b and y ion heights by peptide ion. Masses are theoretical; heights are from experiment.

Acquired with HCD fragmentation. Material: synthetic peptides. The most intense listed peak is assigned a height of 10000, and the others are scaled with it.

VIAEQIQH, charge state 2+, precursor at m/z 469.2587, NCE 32
(156.077,3491)(y1) (213.160,3967)(b2) (284.135,2380)(y2) (284.197,317)(b3) (363.182,476)(y6^2) (397.219,2063)(y3) (525.278,1111)(y4) (654.321,1746)(y5)
(725.358,10000)(y6) (838.442,952)(y7)

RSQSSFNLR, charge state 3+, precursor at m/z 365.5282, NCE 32
(175.119,10000)(y1) (186.603,500)(b3^2) (244.140,3501)(b2) (275.161,200)(y4^2) (288.203,2200)(y2) (362.193,1700)(y6^2) (372.199,3999)(b3) (402.246,5498)(y3)
(459.231,2100)(b4) (546.263,1801)(b5) (549.314,5200)(y4) (636.346,1600)(y5) (723.378,1000)(y6)

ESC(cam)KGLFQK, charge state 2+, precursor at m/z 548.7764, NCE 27
(147.113,7798)(y1) (217.082,1100)(b2) (275.171,2900)(y2) (360.724,400)(y6^2) (377.113,1100)(b3) (411.694,200)(b7^2) (422.240,3601)(y3) (440.739,6401)(y7^2)
(484.255,9302)(y8^2) (505.208,300)(b4) (535.324,1000)(y4) (562.229,500)(b5) (592.345,10000)(y5) (675.313,1700)(b6) (720.440,3501)(y6) (822.381,2400)(b7)
(880.471,2600)(y7) (950.440,2600)(b8) (967.503,500)(y8)

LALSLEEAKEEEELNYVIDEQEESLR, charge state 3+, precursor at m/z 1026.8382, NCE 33
(175.119,2100)(y1) (185.128,3201)(b2) (288.203,700)(y2) (298.213,1200)(b3) (375.235,2400)(y3) (385.245,1700)(b4) (498.329,500)(b5) (504.278,2000)(y4)
(607.319,200)(b11^2) (627.371,500)(b6) (633.320,1700)(y5) (671.840,700)(b12^2) (736.362,1300)(b13^2) (756.414,400)(b7) (761.379,2100)(y6) (792.904,300)(b14^2)
(827.451,700)(b8) (849.925,200)(b15^2) (890.421,4500)(y7) (931.457,800)(b16^2) (955.546,200)(b9) (1005.448,7598)(y8) (1084.589,500)(b10) (1118.532,10000)(y9)
(1159.568,200)(b20^2) (1213.631,600)(b11) (1217.601,4600)(y10) (1342.674,800)(b12) (1352.640,200)(b23^2) (1380.664,1600)(y11) (1471.716,900)(b13) (1494.707,1000)(y12)
(1584.800,300)(b14) (1607.791,200)(y13) (1698.843,300)(b15)

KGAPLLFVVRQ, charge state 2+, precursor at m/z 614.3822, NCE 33
(147.076,2400)(y1) (186.124,1100)(b2) (257.161,6299)(b3) (303.178,1100)(y2) (354.214,400)(b4) (402.246,1300)(y3) (413.763,200)(b8^2) (467.298,1000)(b5)
(486.305,2600)(y8^2) (501.314,2200)(y4) (521.824,700)(y9^2) (541.348,1500)(b10^2) (580.382,1400)(b6) (648.383,6099)(y5) (727.450,500)(b7) (761.467,4399)(y6)
(826.519,500)(b8) (874.551,1801)(y7) (925.587,300)(b9) (971.604,10000)(y8) (1042.641,1300)(y9) (1099.662,5200)(y10)

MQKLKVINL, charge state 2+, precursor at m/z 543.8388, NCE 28
(132.102,1305)(y1) (246.145,5435)(y2) (260.106,7607)(b2) (359.229,870)(y3) (364.728,217)(b6^2) (388.201,870)(b3) (414.289,1087)(y7^2) (421.270,1087)(b7^2)
(458.297,217)(y4) (478.292,3479)(b8^2) (501.285,1957)(b4) (586.392,2174)(y5) (629.380,870)(b5) (699.476,4131)(y6) (728.449,2174)(b6) (827.571,10000)(y7)
(841.533,4348)(b7) (955.630,1522)(y8)

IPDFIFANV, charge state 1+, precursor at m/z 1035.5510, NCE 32
(211.144,500)(b2) (232.129,600)(y2) (303.166,200)(y3) (326.171,1700)(b3) (450.235,400)(y4) (473.239,10000)(b4) (586.324,2900)(b5) (733.392,1100)(b6)
(804.429,800)(b7) (918.472,400)(b8) (922.467,300)(y8)

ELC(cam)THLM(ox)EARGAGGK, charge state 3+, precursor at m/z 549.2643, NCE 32
(147.113,1111)(y1) (243.134,1333)(b2) (261.156,444)(y3) (308.680,3999)(y7^2) (373.201,667)(y8^2) (389.214,667)(y5) (403.165,667)(b3) (446.719,1777)(y9^2)
(503.261,3110)(y10^2) (571.790,5776)(y11^2) (616.353,667)(y7) (622.314,6221)(y12^2) (629.289,667)(b10^2) (693.319,1333)(b12^2) (702.330,10000)(y13^2) (745.395,667)(y8)
(750.340,2000)(b14^2) (758.872,1111)(y14^2) (892.431,889)(y9) (1005.515,889)(y10)

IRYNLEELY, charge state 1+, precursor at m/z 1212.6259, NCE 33
(182.081,400)(y1) (270.192,2700)(b2) (295.165,500)(y2) (433.256,1000)(b3) (547.299,1801)(b4) (660.383,900)(b5) (789.425,5898)(b6) (918.468,10000)(b7)
(1031.552,2700)(b8) (1099.542,900)(y8)